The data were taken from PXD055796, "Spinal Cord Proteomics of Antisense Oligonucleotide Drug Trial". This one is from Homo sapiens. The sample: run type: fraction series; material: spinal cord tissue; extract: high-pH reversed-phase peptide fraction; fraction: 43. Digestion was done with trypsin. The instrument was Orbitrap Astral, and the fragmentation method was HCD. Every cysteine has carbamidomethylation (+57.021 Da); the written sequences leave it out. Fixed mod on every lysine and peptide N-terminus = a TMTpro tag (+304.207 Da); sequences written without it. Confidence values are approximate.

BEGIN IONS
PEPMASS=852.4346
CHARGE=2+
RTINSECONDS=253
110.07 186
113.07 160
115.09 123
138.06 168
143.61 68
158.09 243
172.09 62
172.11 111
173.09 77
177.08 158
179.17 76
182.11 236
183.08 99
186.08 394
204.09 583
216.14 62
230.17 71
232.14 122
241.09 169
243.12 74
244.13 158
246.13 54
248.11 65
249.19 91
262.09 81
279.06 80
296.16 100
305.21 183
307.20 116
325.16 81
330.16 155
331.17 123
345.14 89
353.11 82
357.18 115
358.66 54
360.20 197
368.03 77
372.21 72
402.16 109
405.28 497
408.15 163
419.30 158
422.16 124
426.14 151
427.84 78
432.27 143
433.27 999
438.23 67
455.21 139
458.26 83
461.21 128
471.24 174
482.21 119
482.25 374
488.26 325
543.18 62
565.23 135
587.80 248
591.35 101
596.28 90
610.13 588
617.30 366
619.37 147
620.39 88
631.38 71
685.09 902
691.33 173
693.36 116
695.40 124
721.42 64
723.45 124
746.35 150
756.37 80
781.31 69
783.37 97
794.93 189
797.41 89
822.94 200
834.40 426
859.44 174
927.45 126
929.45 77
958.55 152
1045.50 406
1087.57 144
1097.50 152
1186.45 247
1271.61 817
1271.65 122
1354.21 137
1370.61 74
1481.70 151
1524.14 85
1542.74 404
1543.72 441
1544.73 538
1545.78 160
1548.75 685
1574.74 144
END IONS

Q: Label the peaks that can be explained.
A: b1 433.27 | y10 1271.61 | a1 405.28 | y8 1045.50 | y5 617.30 | y4 488.26 | y1-NH3 158.09 | y3 360.20 | intact tag 305.21 | y4-NH3 471.24 | y7 859.44 | y6 746.35 | b6 1087.57 | y2 232.14 | a3 631.38

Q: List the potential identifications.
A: QPEWLEEQQGR
Match confidence: 99%